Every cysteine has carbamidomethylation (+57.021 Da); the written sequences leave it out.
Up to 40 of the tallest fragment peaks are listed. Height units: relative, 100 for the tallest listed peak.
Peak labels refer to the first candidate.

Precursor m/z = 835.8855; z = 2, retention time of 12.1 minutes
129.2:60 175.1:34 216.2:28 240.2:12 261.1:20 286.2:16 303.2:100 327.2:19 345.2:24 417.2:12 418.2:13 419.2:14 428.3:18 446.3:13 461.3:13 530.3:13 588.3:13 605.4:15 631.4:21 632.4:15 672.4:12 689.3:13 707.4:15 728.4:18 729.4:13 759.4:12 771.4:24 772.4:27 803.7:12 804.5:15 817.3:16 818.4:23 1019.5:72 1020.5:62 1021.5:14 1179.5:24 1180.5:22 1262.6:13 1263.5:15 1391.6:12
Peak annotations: 175.1 [y1], 303.2 [y2], 417.2 [y3], 530.3 [y4], 631.4 [y5], 759.4 [y6], 1019.5 [y8], 1179.5 [y9], 728.4 [y11^2], 216.2 [b2], 345.2 [b3], 286.2 [y2-NH3], 327.2 [b3-H2O], 1180.5 [y9 M+1]
Potential peptides:
  SKEM[+15.9949]CPYQTLNQR | 0.99
Chemical formula: C68H111N21O24S2
Precursor mass error: +0.7 ppm
Cleavages seen: 10 of 12
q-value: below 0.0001
Protein's organism: Escherichia coli
Precursor neutral mass: 1669.756 Da
Order not shown by the fragments: S1-K2, P6-Y7

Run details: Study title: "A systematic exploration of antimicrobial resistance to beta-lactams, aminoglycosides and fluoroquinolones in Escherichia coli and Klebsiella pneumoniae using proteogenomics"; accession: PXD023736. The sample under study is from Escherichia coli. Sample details: material: cell pellet; medium: Mueller-Hinton II broth; time: overnight culture. Digest: trypsin. MS instrument: Orbitrap Fusion Lumos | fragmentation: HCD. Fragment tolerance: 0.5 m/z.